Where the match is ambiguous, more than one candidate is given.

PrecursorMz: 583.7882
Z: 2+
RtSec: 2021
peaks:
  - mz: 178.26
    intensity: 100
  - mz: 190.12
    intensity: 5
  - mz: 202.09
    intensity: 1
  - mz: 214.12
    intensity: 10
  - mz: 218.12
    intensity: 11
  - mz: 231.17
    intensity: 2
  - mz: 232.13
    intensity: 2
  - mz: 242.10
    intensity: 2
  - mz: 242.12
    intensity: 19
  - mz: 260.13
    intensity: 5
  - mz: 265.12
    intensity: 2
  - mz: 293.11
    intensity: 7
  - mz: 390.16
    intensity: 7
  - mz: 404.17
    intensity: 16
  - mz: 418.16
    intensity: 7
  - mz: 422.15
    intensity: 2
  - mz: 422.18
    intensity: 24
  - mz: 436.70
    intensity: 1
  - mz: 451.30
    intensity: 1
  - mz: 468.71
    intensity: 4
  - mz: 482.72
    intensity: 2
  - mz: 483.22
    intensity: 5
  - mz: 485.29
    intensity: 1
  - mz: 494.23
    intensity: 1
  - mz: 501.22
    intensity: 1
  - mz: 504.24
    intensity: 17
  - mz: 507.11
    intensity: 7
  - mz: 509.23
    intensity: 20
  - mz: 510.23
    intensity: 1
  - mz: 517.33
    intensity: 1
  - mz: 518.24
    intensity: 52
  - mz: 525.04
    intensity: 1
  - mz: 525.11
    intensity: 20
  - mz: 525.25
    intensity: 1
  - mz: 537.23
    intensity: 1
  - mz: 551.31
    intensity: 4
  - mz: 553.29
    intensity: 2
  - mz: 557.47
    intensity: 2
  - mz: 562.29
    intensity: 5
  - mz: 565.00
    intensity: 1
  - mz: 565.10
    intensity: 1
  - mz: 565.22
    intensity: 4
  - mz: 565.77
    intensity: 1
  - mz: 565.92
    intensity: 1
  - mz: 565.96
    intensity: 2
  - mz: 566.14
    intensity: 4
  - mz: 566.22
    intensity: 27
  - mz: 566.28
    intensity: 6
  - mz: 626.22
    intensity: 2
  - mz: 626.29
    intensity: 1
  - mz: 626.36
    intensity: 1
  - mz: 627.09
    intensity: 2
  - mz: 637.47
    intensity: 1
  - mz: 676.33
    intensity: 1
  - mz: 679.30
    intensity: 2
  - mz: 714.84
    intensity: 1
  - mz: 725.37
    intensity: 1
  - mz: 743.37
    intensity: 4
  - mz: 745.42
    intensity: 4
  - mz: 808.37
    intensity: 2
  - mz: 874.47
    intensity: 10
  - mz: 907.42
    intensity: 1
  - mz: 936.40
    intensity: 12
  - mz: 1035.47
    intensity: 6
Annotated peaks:
231.17 → y2
265.12 → a2
293.11 → b2
422.15 → b3
468.71 → b7(2+)
509.23 → b8-H2O(2+)
518.24 → b8(2+)
626.36 → y5-H2O
679.30 → b5
745.42 → y6
874.47 → y7
936.40 → b7
1035.47 → b8
Possible peptides:
  YEETRQEVL, 0.99
Elemental formula: C50H79N13O19; Theoretical neutral mass: 1165.5615 Da; Mass error: +0.3 ppm; Share of listed intensity explained: 26%; Cleavages seen: 5 of 8

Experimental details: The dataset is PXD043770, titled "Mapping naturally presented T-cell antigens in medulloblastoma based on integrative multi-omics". Species: Homo sapiens. Sample conditions: material: brain tumor tissue; clinical group: medulloblastoma; extract: HLA class I immunoprecipitation (W6/32). Digestion enzyme: none used. Instrument: Orbitrap Fusion Lumos (fragmentation by CID).